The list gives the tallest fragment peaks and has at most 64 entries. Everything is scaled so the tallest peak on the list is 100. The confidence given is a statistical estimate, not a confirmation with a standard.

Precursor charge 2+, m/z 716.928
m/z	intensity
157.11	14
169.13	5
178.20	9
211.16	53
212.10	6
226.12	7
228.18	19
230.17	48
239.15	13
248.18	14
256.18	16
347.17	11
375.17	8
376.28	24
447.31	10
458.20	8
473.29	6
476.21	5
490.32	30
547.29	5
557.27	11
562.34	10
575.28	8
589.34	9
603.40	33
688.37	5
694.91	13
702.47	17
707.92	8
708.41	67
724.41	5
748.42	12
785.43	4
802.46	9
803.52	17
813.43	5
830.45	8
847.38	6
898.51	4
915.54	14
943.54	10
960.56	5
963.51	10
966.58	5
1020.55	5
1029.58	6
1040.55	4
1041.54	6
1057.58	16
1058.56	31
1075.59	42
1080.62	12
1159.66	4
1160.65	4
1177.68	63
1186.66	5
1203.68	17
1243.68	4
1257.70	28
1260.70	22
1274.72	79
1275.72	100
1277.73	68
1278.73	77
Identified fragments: 376.28 y1 +K[+229.1629]; 490.32 y2 +N; 603.40 y3 +I; 702.47 y4 +V; 803.52 y5 +T; 966.58 y6 +Y; 1080.62 y8 +GG; 1177.68 y9 +P; 589.34 y9^2; 256.18 b2 +RV; 830.45 b8; 943.54 b9 +I; 1057.58 b10 +N; 473.29 y2-NH3; 1159.66 y9-H2O; 1160.65 y9-NH3; 239.15 b2-NH3; 813.43 b8-NH3; 1040.55 b10-NH3; 228.18 a2; 802.46 a8; 915.54 a9; 1029.58 a10; 707.92 precursor-H2O^2; 708.41 precursor-NH3^2; 212.10 PGG internal; 375.17 PGGY internal; 476.21 PGGYT internal; 575.28 PGGYTV internal; 230.17 tag ion
Peptide call: RVPGGYTVINK[+229.1629]
Estimated probability: 99%
Chemical formula: C62[13C]4H110N17[15N]O17
Matched intensity: 41%
Bonds covered: 8 of 10
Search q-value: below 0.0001
From protein: Homogentisate 1,2-dioxygenase (Hgd, O09173)

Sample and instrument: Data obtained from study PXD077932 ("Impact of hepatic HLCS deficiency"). Species: Mus musculus. The sample: run type: fraction series; material: liver; genotype: Hlcs floxed; time: 24 h fasted; tmt mix: eGFP-injected control and iCre-injected Hlcs liver knockout; fraction: 13. Proteolysis was carried out with trypsin. MS instrument: Orbitrap Fusion Lumos | fragmentation: HCD.